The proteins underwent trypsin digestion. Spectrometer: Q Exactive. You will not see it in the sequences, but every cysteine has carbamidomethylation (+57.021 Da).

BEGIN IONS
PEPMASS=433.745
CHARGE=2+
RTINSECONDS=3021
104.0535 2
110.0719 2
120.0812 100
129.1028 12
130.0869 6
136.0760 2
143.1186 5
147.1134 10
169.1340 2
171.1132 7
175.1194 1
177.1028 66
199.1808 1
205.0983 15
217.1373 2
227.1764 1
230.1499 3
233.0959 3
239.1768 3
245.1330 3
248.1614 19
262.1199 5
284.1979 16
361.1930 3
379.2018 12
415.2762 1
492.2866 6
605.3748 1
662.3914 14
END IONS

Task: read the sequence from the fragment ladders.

A precursor at m/z 433.745 with charge 2+ means a neutral mass of 865.475 Da.

y series read C-terminus first; origin at water plus a proton (19.018):
y1 147.1134: +128.0956 = K
y2 248.1614: +101.0480 = T
y3 379.2018: +131.0404 = M
y4 492.2866: +113.0848 = L/I
y5 605.3748: +113.0882 = L/I
y6 662.3914: +57.0166 = G
From the last y ion to the intact peptide (MH+): 204.09 = a gap, perhaps F + G

The b series goes from the N-terminus, and its starting value is a proton (1.007):
b2 205.0983: +204.0910 = a gap, perhaps F + G
b3 262.1199: +57.0216 = G

Reading, N- to C-terminus: (204.0910 Da)GLLMTK (unresolved stretches are given as masses). Each L may be isoleucine.

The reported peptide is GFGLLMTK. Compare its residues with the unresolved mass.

204.0910 Da is GF, whose residues add up to 204.090.
Total: 865.473 Da calculated, 865.475 Da from the precursor.

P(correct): 99%
Assigned peaks:
104.0535,M immonium
120.0812,F immonium
129.1028,y1-H2O
130.0869,y1-NH3
143.1186,internal-GL-CO
147.1134,y1
171.1132,internal-GL
177.1028,a2
199.1808,internal-LL-CO
205.0983,b2
217.1373,internal-LM-CO
227.1764,internal-LL
230.1499,y2-H2O
233.0959,internal-MT
245.1330,internal-LM
248.1614,y2
262.1199,b3
284.1979,internal-GLL
361.1930,y3-H2O
379.2018,y3
492.2866,y4
605.3748,y5
662.3914,y6